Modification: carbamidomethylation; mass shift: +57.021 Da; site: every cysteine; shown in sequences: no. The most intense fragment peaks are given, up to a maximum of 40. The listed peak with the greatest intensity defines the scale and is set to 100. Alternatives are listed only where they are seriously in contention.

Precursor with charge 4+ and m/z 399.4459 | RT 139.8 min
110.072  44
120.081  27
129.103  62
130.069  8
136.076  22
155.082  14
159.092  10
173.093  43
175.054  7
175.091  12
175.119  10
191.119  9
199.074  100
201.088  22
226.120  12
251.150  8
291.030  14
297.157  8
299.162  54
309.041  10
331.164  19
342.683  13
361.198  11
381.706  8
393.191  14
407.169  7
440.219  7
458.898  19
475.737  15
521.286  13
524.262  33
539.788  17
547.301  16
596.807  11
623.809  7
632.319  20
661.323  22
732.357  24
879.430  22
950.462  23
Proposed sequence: MAEANKAFAHYRW
P(correct): 99%
Modifications: none
Chemical formula: C73H103N21O18S
Residues the ladder does not order: M1-E3, R12-W13
Annotation:
y2	361.198
y3	524.262
y4	661.323
y4^2	331.164
y5	732.357
y6	879.430
y6^2	440.219
y7	950.462
y7^2	475.737
y8^2	539.788
y9^2	596.807
y10^2	632.319
y10-17^2	623.809
a2	175.091
AE-28 internal	173.093
AE internal	201.088
immonium H	110.072
immonium F	120.081
immonium Y	136.076
immonium W	159.092

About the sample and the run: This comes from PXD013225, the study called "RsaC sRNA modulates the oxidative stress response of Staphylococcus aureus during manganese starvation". The specimen is from Staphylococcus aureus. Conditions of this sample: material: cytoplasmic proteins; method: label-free nanoLC-MS/MS. The enzyme used for digestion was trypsin.